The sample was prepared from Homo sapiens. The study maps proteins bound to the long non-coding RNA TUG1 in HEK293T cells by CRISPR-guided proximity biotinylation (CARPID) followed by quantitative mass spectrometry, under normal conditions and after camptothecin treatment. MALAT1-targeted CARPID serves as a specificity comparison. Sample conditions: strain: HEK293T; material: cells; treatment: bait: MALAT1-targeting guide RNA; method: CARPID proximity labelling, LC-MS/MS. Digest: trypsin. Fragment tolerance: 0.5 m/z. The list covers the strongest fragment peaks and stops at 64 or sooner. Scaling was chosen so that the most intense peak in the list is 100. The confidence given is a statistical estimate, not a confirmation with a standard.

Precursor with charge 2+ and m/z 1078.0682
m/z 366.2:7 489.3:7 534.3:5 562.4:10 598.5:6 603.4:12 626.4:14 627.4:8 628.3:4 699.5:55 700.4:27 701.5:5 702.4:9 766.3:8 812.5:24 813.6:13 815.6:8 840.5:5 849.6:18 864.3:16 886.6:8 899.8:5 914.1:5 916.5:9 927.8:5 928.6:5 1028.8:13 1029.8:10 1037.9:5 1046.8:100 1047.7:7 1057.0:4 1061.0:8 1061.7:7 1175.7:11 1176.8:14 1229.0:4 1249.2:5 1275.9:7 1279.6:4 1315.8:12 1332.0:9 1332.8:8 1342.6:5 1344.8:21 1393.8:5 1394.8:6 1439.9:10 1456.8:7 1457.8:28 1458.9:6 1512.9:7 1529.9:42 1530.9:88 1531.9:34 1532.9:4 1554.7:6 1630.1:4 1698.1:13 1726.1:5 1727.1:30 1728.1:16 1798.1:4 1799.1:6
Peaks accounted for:
489.3 y4
699.5 y6 +PI
812.5 y7 +I
927.8 y8 +D
1028.8 y9 +T
1175.7 y10 +F
1332.0 y12 +GV
1529.9 y14 +PT
1726.1 y16 +PV
626.4 b7
1456.8 b15
1512.9 y14-NH3
598.5 a7
1315.8 a14
700.4 y6 13C
813.6 y7 13C
1029.8 y9 13C
1332.8 y12 13C
Sequence: GPGM[Oxidation]APVPTGVFTDIPISNIR
Reliability: 0.70
Also possible: GP[Oxidation]GMAPVPTGVFTDIPISNIR (0.15)
The peaks do not settle the modification site.
Protein match: Dihydrolipoyllysine-residue acetyltransferase component of pyruvate dehydrogenase complex, mitochondrial (DLAT, P10515) | Location: 409-429 | Organism: Homo sapiens